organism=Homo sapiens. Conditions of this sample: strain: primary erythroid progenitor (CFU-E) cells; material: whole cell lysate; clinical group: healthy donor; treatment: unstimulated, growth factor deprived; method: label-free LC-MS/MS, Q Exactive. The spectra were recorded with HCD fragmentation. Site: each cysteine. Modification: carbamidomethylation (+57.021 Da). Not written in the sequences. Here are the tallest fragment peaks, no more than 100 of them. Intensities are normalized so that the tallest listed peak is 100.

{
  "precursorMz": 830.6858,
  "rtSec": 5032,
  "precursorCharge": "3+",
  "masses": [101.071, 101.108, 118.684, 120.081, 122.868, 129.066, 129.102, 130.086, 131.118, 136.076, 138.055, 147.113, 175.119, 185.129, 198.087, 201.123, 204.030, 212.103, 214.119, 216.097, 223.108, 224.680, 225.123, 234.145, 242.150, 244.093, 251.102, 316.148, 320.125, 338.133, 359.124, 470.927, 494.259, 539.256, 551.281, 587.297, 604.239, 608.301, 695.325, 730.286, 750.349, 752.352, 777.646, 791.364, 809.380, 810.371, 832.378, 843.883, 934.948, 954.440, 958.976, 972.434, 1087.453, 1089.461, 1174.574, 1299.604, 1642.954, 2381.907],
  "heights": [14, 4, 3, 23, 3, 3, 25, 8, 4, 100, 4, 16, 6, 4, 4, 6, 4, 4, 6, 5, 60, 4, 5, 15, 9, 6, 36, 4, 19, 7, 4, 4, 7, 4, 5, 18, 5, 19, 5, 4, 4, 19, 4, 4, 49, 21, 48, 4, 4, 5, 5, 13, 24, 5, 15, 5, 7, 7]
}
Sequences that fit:
1. SYSIDDQSQQSYDYGGSGGPYSK isolated at M+1	strong
Mods: none
Chemical formula: C106H149N27O43
Intensity explained: 66%
Bonds covered: 12 of 22
Species: Homo sapiens
Measured neutral mass: 2489.036 Da (M+1 peak)
Order taken from the database: S1-Y2, I4-Y12, P20-Y21
Explained peaks: 101.071 [imm(Q)], 101.108 [imm(K)], 129.102 [y(1)-H2O], 130.086 [y(1)-NH3], 136.076 [imm(Y)], 147.113 [y(1)], 198.087 [internal QS-H2O], 201.123 [internal SI], 212.103 [internal GGP], 216.097 [internal QS], 223.108 [a(2)], 234.145 [y(2)], 244.093 [internal DQ], 251.102 [b(2)], 316.148 [internal SID], 320.125 [b(3)-H2O], 338.133 [b(3)], 494.259 [y(4)], 551.281 [y(5)], 608.301 [y(6)], 695.325 [y(7)], 752.352 [y(8)], 791.364 [y(9)-H2O], 809.380 [y(9)], 954.440 [y(10)-H2O], 972.434 [y(10)], 1087.453 [y(11)]